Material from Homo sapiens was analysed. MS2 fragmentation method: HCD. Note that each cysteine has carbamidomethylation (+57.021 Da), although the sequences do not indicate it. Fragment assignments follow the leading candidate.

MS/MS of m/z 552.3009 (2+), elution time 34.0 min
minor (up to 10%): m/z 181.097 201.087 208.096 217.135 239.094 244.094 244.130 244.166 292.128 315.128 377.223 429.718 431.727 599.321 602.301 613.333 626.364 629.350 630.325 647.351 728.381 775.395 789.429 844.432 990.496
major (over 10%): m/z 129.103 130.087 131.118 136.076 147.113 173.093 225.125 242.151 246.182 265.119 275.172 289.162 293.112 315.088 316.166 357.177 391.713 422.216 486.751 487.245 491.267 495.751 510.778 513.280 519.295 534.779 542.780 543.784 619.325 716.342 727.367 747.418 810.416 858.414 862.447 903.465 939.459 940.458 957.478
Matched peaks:
  147.113 y1
  246.182 y2
  377.223 y3
  491.267 y4
  619.325 y5
  747.418 y6
  862.447 y7
  431.727 y7++
  990.496 y8
  495.751 y8++
  242.151 b2
  357.177 b3
  613.333 b5
  727.367 b6
  858.414 b7
  957.478 b8
  129.103 y1-H2O
  130.087 y1-NH3
  602.301 y5-NH3
  844.432 y7-H2O
  486.751 y8-H2O++
  487.245 y8-NH3++
  225.125 b2-NH3
  940.458 b8-NH3
  543.784 precursor-NH3++
  244.094 int QD
  244.130 int DK
Matches:
1. LQDKQNMVK, 0.99
Modified residues: none
Elemental formula: C46H82N14O15S
Precursor mass error: +6.1 ppm
From protein: Sorting nexin-9 (SNX9, Q9Y5X1)
Location: 531-539
Protein's organism: Homo sapiens